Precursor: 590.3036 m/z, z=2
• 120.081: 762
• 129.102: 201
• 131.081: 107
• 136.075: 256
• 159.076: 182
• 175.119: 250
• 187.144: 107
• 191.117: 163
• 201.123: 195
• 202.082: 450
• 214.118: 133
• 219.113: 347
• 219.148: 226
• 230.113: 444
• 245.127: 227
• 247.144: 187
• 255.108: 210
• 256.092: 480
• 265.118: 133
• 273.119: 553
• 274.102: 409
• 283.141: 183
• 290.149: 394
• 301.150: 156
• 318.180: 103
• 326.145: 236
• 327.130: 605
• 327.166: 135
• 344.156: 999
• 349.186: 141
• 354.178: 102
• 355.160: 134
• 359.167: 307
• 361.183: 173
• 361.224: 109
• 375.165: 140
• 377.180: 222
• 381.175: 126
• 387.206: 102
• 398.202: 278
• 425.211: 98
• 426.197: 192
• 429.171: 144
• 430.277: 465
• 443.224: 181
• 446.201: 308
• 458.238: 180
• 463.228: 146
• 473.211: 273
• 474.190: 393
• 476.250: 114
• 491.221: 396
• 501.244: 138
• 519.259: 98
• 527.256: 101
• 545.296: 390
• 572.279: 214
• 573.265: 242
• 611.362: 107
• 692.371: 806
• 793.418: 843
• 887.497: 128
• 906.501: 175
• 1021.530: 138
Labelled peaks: imm(F) 120.081; a2 131.081; b2 159.076; y1 175.119; b3-18 256.092; b3 274.102; y4 430.277; y6 692.371; y7 793.418; y8 906.501; y9 1021.530
What it could be:
1. ASDLTFN(deam)GVVR (prob. 0.99)
Mods: deamidation on N7
Molecular formula: C51H82N14O18
Calculated monoisotopic mass: 1178.5932 Da
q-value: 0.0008
Protein match: Periplasmic linker protein, putative (VC_1756, Q9KR86)

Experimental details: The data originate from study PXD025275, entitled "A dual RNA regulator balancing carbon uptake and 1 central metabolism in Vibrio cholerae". The sample derives from Vibrio cholerae O1 biovar El Tor str. N16961. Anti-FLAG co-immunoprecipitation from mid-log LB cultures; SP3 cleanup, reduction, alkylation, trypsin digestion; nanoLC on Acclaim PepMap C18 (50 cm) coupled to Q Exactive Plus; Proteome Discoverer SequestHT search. Sample details: material: cell lysate immunoprecipitate; genotype: wild type with empty vector control; treatment: anti-FLAG pull-down; medium: LB; time: mid-log phase. Proteins were cut into peptides with trypsin. Instrument and fragmentation method: Q Exactive Plus, HCD.